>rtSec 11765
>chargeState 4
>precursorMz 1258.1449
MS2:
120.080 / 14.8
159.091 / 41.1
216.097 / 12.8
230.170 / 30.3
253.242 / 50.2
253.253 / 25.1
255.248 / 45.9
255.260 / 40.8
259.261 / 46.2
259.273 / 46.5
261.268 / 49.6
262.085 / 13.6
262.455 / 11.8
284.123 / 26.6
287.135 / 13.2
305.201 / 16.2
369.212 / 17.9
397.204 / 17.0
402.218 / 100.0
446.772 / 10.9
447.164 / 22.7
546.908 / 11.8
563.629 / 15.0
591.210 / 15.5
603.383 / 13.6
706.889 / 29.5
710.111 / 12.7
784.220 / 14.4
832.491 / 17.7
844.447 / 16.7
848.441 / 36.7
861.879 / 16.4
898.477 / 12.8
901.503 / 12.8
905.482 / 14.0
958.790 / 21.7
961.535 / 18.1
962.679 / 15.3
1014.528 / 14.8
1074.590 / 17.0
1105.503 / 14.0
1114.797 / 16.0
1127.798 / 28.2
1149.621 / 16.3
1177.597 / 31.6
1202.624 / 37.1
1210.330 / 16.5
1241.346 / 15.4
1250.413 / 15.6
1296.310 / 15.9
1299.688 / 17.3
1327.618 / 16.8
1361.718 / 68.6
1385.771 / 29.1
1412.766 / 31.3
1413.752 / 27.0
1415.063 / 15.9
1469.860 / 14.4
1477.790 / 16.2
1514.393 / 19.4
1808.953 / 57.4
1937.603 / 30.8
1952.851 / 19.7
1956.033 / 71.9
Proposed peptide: (tmt)-GN(deam)AGK(tmt)GEEPLPEGLFWLLC(cam)TGQVPSQEQADAISEEWNK(tmt)R
P(correct): 85%
Modifications: a TMT 6/10/11-plex tag on the N-terminus, deamidation on N2, a TMT 6/10/11-plex tag on K5, carbamidomethylation on C19 and a TMT 6/10/11-plex tag on K38
Monoisotopic mass: 5028.5536 Da
Error: -0.6 ppm
Matched intensity: 42%
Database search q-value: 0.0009
Protein: Citrate synthase (MGAL_10B048303, A0A8B6C153)
Position in protein: 110-148
Assigned peaks:
120.080  imm(F)
159.091  imm(W)
230.170  cleaved tag
284.123  int(PEG)
287.135  int(TGQ)
397.204  int(LPEG)
402.218  b2
447.164  int(C(cam)TGQ)
706.889  b10 2+
832.491  y4
848.441  b13 2+
961.535  y5
1177.597  y7
1202.624  b8
1299.688  b9
1361.718  y9
1412.766  b10
1808.953  b14
1956.033  b15

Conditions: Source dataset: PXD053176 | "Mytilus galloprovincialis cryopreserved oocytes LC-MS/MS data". Organism: Mytilus galloprovincialis. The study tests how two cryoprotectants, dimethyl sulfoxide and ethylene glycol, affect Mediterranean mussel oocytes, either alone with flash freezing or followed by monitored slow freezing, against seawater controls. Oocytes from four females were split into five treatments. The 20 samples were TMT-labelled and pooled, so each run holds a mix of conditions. Recorded for this sample: material: oocytes; multiplexed conditions: seawater control, DMSO 1.5 M, ethylene glycol 1.5 M, each cryoprotectant with flash freezing or monitored slow freezing; fraction: 5. Protease used: trypsin. Recorded on LTQ Orbitrap Elite.